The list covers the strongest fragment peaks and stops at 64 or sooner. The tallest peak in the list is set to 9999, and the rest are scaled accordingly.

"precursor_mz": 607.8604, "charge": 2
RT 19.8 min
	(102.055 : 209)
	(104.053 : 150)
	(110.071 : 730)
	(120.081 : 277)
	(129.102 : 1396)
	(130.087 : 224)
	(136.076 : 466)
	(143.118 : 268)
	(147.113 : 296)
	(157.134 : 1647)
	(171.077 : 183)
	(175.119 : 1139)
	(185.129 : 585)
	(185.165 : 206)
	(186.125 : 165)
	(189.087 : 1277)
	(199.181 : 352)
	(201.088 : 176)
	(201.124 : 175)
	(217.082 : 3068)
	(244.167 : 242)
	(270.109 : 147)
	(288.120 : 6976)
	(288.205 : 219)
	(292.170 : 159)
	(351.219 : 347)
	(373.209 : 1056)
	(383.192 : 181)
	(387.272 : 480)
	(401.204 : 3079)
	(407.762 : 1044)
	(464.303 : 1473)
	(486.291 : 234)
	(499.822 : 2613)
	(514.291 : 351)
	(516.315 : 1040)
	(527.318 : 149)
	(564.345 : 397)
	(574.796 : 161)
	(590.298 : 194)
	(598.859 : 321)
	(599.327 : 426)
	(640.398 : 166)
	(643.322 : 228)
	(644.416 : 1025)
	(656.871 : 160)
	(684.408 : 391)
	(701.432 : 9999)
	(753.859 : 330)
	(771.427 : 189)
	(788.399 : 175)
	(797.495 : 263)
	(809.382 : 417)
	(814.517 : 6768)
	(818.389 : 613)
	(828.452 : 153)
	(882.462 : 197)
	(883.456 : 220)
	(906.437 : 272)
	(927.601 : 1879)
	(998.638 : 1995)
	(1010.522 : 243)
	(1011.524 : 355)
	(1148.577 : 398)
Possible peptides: {"SEALIGKEVLR": "99%"}
Calculated mass: 1213.7030 Da; Backbone bonds with an ion: 10 of 10; From protein: DUF2193 domain-containing protein (MMP0961, Q6LYM9); Location: 119-129; Taxon: Methanococcus maripaludis; Precursor neutral mass: 1213.706 Da
Ions assigned: 102.055 imm. E | 157.134 int(AL-CO) | 175.119 y1+ | 185.129 int(AL) | 186.125 int(GK) | 189.087 a2+ | 201.088 int(EA) | 217.082 b2+ | 270.109 b3-H2O+ | 288.120 b3+ | 288.205 y2+ | 351.219 y6++ | 373.209 a4+ | 383.192 b4-H2O+ | 387.272 y3+ | 401.204 b4+ | 407.762 y7++ | 464.303 y8++ | 486.291 a5+ | 499.822 y9++ | 514.291 b5+ | 516.315 y4+ | 564.345 y10++ | 598.859 p-H2O++ | 644.416 y5+ | 684.408 y6-NH3+ | 701.432 y6+ | 797.495 y7-NH3+ | 814.517 y7+ | 828.452 b8+ | 927.601 y8+ | 998.638 y9+

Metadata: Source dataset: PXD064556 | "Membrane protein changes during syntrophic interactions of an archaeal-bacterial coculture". Species listed for the study: Nitratidesulfovibrio vulgaris str. Hildenborough and Methanococcus maripaludis S2. The study examines how membrane proteins change when the methanogenic archaeon Methanococcus maripaludis grows in syntrophic coculture with the bacterium Desulfovibrio vulgaris. Monocultures of each partner and cocultures were grown anaerobically in CCMA medium to stationary phase, in 5 biological replicates each, and analysed by label-free proteomics. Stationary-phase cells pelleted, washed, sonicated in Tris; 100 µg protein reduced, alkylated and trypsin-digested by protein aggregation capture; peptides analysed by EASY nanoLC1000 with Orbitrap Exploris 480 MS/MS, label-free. Sample conditions: treatment: monoculture; material: whole cells; medium: CCMA medium, anaerobic, 37 °C; time: stationary phase. The peptides come from proteins digested with trypsin. Instrument: Orbitrap Exploris 480; fragmentation: HCD.